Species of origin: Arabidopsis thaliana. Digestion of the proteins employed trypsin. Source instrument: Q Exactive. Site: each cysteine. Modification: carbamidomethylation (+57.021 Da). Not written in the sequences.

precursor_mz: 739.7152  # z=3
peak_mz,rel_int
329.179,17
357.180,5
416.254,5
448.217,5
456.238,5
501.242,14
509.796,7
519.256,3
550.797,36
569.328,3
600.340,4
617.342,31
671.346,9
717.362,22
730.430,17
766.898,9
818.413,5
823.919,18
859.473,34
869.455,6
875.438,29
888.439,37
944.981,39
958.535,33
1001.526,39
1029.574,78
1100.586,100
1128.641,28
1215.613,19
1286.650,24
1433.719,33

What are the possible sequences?
1. SQLLENVFADPKGFGIGPDGR | 99%

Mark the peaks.
501.242: y5
671.346: y7
818.413: y8
875.438: y9
1100.586: y11
550.797: y11 2+
1215.613: y12
1286.650: y13
1433.719: y14
717.362: y14 2+
766.898: y15 2+
823.919: y16 2+
888.439: y17 2+
944.981: y18 2+
1001.526: y19 2+
329.179: b3
357.180: int(LEN)
Probable co-eluting peptide: GSGFVAVEIPFTPR/2 at m/z 738.90, with b5 448.217, b6 519.256, y5 617.342, y6 730.430, y7 859.473, y8 958.535, y9 1029.574, y10 1128.641